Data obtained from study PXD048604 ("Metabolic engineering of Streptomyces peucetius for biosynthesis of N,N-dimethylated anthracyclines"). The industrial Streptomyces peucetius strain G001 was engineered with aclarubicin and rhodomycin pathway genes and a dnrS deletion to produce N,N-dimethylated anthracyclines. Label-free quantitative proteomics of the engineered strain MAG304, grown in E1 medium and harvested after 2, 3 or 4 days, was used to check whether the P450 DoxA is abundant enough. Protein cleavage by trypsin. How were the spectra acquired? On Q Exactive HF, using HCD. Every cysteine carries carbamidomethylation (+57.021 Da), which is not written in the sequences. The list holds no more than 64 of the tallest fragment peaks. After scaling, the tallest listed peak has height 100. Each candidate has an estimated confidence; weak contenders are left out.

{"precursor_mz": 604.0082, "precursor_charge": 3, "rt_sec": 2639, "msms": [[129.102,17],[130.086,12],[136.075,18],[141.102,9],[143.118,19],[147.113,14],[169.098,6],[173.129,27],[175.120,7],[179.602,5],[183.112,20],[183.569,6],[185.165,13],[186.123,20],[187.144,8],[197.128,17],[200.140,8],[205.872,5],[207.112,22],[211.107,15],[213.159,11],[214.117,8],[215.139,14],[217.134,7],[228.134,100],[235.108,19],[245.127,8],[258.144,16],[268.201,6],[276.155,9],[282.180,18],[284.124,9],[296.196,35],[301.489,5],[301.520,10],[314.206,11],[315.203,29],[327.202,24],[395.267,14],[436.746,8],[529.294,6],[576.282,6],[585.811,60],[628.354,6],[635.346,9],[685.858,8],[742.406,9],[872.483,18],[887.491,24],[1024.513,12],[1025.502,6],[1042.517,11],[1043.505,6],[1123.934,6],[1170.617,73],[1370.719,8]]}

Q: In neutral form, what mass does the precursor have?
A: 1809.003 Da, obtained as 3 × (m/z − 1.00728).

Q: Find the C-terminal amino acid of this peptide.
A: It is lysine (K).

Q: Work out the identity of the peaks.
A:
y1-18 129.102
y1-17 130.086
internal-PA-28 141.102
y1 147.113
internal-PA 169.098
internal-VL-28 185.165
internal-NV-28 186.123
internal-LT-28 187.144
internal-VP 197.128
a2 200.140
b2-17 211.107
internal-VL 213.159
internal-NV 214.117
internal-LT 215.139
b2 228.134
y2-18 258.144
y2 276.155
internal-PAD 284.124
internal-VLT-18 296.196
internal-VLT 314.206
b3 327.202
y10(2+) 585.811
y11(2+) 635.346
y12(2+) 685.858
y13(2+) 742.406
y7 887.491
y10 1170.617
y12 1370.719

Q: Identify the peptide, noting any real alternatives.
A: INVLTVPADQRDVLEK
Conf.: secure

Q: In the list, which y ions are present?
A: y1, y2, y7, y10, y11, y12 and y13.

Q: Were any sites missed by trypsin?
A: No cut occurred after R11, so the count is 1.

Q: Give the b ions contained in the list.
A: b2 and b3.